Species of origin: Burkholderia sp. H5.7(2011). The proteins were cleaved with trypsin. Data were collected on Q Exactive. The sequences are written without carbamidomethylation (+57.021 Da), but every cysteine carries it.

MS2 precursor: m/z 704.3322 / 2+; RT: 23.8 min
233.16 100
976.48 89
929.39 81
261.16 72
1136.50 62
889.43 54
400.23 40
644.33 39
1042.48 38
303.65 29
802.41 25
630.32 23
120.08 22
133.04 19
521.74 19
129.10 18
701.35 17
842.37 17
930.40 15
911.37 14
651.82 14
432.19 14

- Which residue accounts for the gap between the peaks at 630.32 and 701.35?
  The gap is 71.03, which matches alanine (A), residue mass 71.04.

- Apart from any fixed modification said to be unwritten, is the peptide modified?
  No, none to report.

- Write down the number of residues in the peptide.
  Residue count: 13.

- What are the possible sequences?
  #1 TGLCSSTATEPQR | very high, 99%

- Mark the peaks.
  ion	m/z
y3	400.23
y5	630.32
y6	701.35
y7	802.41
y8	889.43
y9	976.48
y10	1136.50
b4	432.19
C(cam) immonium	133.04

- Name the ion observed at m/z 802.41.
  Identity of m/z 802.41: y7 - the last 7 residues (TATEPQR), charge 1+.

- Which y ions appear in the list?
  y3, y5, y6, y7, y8, y9 and y10.